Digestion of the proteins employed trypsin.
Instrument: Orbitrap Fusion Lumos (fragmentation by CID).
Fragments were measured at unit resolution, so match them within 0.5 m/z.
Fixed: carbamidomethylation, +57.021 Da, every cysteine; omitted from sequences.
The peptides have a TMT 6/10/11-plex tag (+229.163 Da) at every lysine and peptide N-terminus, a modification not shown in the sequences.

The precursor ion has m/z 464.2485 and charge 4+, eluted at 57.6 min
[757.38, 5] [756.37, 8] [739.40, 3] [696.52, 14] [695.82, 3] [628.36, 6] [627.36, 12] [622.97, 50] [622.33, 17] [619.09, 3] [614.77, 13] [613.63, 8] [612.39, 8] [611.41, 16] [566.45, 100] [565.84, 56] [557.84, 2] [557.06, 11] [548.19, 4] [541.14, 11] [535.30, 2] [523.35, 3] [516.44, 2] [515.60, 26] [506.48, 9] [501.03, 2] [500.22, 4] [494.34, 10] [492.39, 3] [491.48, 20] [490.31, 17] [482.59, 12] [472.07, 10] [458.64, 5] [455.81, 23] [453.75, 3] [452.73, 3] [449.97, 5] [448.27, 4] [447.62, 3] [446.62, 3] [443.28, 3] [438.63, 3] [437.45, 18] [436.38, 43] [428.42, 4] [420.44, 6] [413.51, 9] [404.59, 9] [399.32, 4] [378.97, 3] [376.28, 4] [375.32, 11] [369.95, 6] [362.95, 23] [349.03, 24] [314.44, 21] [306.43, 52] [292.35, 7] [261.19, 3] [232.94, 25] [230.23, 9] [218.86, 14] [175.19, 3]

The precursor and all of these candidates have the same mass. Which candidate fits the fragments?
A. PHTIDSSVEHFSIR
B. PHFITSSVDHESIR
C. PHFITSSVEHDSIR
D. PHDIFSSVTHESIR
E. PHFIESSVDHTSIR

Option C. How many b and y ions does each candidate match? 7 for A, 19 for B, 23 for C, 8 for D and 13 for E.

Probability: 99%
Fragment matches: 175.19 y1+, 232.94 b2++, 306.43 b3++, 314.44 y5++, 362.95 b4++, 375.32 y3+, 413.51 b5++, 428.42 y7++, 436.38 a2+, 455.81 b10+++, 472.07 y8++, 490.31 y4+, 491.48 b7-H2O++, 506.48 y9-H2O++, 515.60 y9++, 565.84 y10++, 611.41 b3+, 612.39 b3+ isotope, 614.77 b9++, 622.33 y11++, 627.36 y5+, 628.36 y5+ isotope, 739.40 y6-NH3+, 756.37 y6+